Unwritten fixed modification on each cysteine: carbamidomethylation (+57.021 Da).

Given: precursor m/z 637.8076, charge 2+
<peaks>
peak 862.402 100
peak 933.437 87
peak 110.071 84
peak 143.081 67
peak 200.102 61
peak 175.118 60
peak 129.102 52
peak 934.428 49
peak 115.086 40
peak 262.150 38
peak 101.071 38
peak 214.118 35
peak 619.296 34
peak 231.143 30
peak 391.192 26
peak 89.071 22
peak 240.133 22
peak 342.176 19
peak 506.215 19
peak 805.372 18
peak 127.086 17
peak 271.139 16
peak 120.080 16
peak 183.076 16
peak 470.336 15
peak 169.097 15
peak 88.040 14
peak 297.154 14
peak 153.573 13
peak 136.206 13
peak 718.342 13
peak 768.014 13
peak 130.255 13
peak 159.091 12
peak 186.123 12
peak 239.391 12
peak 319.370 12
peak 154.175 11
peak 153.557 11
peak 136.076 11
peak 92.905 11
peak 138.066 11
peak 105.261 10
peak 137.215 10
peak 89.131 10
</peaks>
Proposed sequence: AAAQAGWLDESR [firm]
Modified residues: none
Formula: C54H83N17O19
Mass error: -3.5 ppm
Intensity explained: 55%
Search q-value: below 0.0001
From protein: Delta-aminolevulinic acid dehydratase (hemB, A0A0K2GB49)
Residues: 282-293
Measured neutral mass: 1273.601 Da
Residues the ladder does not order: G6-W7
Peak annotations: 862.402 [y7+] | 933.437 [y8+] | 143.081 [b2+] | 200.102 [internal-AQ] | 175.118 [y1+] | 115.086 [a2+] | 262.150 [y2+] | 101.071 [immonium Q] | 214.118 [b3+] | 619.296 [y5+] | 391.192 [y3+] | 342.176 [b4+] | 506.215 [y4+] | 271.139 [internal-AAQ] | 88.040 [immonium D] | 159.091 [immonium W] | 186.123 [a3+]

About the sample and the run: The analysed material came from Nitrospira moscoviensis. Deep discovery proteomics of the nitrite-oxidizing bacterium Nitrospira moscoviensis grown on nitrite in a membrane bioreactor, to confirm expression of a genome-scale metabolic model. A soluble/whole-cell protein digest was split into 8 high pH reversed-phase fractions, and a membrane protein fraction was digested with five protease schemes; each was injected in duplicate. Sample conditions: run type: fraction series; strain: M-1; genome: NZ_CP011801.1; material: cells; medium: NOB mineral salts medium with nitrite; setting: membrane bioreactor, steady state; extract: soluble protein fraction, high pH reversed-phase fractionated; fraction: high pH fraction 8. Proteins were digested with trypsin. Spectra from Q Exactive.